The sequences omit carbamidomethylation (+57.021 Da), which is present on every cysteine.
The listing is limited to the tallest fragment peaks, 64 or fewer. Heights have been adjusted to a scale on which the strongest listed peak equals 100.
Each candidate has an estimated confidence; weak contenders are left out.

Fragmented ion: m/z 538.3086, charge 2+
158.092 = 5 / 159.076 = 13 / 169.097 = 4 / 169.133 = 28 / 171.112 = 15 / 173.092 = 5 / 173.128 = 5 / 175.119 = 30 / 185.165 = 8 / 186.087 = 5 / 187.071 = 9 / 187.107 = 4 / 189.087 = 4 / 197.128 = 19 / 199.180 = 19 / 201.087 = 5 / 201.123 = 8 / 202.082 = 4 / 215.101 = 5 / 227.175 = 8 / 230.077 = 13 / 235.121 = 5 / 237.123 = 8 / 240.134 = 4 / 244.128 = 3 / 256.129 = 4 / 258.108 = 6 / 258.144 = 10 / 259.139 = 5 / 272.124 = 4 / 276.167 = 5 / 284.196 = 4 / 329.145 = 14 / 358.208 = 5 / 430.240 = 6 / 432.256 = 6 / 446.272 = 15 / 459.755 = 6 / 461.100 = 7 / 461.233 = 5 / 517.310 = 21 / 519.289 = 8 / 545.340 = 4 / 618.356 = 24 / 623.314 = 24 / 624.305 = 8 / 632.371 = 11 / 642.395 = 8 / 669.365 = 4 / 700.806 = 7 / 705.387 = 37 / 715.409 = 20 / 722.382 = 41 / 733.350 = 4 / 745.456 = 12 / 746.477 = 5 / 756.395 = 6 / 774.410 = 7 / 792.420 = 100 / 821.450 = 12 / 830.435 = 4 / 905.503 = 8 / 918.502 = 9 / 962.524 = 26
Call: LGISSTAGLTR [secure]
Molecular formula: C45H82N14O16 | Calculated mass: 1074.6033 Da | Precursor mass error: -0.6 ppm | Explained intensity: 45% | Bond coverage: 9 of 10 | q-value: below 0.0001 | Organism: Ruegeria pomeroyi | Residues the ladder does not order: G8-L9
Fragment matches: y(1) +R = 175.12, y(2) +T = 276.17, y(4) +GL = 446.27, y(5) +A = 517.31, y(6) +T = 618.36, y(7) +S = 705.39, y(8) +S = 792.42, y(9) +I = 905.50, y(10) +G = 962.52, b(2) +LG = 171.11, b(3) +I = 284.20, y(1)-17 = 158.09, y(2)-17 = 259.14, y(8)-18 = 774.41, internal TA = 173.09, internal IS-28 = 173.13, internal ST = 189.09, internal IS = 201.12, internal GIS-18 = 240.13, internal GIS = 258.14

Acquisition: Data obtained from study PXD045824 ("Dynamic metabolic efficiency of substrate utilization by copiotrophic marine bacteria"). Organisms in this study: Alteromonas macleodii and Ruegeria pomeroyi DSS-3. Recorded for this sample: strain: DSS-3; material: cells; medium: acetate. Proteins were subjected to digestion with trypsin. Analysis was carried out on Orbitrap Fusion.